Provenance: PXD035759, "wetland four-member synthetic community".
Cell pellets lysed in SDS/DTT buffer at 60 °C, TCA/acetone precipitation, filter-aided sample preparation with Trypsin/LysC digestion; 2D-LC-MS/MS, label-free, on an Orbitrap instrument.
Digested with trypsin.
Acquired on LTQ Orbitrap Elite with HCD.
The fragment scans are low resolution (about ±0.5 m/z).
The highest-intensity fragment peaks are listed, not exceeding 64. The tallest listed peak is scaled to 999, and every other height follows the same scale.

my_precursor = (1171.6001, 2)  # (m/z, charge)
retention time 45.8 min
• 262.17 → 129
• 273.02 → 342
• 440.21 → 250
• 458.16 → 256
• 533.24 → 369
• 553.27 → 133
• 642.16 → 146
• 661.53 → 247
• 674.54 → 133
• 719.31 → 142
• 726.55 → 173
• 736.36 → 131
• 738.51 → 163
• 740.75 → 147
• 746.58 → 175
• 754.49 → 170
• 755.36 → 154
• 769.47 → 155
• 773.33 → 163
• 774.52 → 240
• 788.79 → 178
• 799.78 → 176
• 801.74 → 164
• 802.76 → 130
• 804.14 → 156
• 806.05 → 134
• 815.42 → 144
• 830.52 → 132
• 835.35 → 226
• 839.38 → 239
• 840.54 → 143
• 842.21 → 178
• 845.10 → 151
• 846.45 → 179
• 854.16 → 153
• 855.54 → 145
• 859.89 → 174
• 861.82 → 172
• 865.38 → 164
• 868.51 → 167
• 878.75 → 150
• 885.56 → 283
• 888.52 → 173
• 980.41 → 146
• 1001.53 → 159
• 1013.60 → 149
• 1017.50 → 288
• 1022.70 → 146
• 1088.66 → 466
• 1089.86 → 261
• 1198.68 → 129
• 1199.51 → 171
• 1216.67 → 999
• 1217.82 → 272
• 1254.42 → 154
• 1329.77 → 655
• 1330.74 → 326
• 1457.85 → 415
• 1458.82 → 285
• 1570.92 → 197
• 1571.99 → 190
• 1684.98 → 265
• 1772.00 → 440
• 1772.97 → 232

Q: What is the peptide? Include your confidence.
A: LENTISNLQIQAENLQAAESR
Conf.: high
Other candidates: none close

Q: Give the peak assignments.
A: 262.17 is y2, 440.21 is b4-H2O, 533.24 is y5, 661.53 is y6, 754.49 is b7-H2O, 774.52 is y7, 868.51 is b8-NH3, 885.56 is b8, 888.52 is y8, 1013.60 is b9, 1017.50 is y9, 1088.66 is y10, 1089.86 is y10 isotope, 1198.68 is y11-H2O, 1216.67 is y11, 1217.82 is y11 isotope, 1329.77 is y12, 1330.74 is y12 isotope, 1457.85 is y13, 1458.82 is y13 isotope, 1570.92 is y14, 1571.99 is y14 isotope, 1684.98 is y15, 1772.00 is y16, 1772.97 is y16 isotope